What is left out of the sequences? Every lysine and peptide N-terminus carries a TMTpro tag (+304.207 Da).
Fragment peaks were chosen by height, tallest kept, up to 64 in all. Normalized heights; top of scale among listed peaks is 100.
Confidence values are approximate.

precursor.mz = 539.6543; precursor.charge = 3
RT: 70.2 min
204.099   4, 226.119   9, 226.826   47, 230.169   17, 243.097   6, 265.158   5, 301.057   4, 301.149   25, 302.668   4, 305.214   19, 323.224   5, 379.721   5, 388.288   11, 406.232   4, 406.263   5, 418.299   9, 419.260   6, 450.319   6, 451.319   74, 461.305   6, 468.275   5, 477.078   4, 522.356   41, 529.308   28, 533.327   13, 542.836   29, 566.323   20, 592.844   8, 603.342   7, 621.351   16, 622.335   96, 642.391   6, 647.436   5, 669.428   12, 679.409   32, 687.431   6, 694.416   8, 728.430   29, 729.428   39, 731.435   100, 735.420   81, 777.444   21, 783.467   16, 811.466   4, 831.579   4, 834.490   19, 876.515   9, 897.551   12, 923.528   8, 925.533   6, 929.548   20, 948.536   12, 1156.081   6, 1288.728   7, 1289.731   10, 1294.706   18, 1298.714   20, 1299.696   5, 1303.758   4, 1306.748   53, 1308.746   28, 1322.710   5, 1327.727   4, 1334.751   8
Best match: TTDLVNFAK (prob. 99%)
PTMs: only the fixed ones; Monoisotopic mass: 1615.9431 Da; Precursor mass error: -1.2 ppm; Explained intensity: 32%; Backbone bonds with an ion: 7 of 8; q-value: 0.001; Organism: Bdellovibrio bacteriovorus; Stretches of unproven order: T2-D3
Interpreted peaks: 305.21 = tag ion; 406.26 = b1; 451.32 = y1; 522.36 = y2; 622.34 = b3; 669.43 = y3; 735.42 = b4; 783.47 = y4; 834.49 = b5; 948.54 = b6
Likely co-fragmented peptide: SQTVGVVLPLSGR (3+), giving 529.31 = y5; 621.35 = b3; 642.39 = y6; 777.44 = b5; 876.52 = b6; 897.55 = y9

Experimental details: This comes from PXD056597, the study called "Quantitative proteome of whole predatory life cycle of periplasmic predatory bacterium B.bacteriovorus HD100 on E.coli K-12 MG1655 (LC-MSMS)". The sample analysed here came from Bdellovibrio bacteriovorus HD100. The peptides result from digestion with trypsin. The mass spectrometer used for acquisition was Orbitrap Fusion Lumos.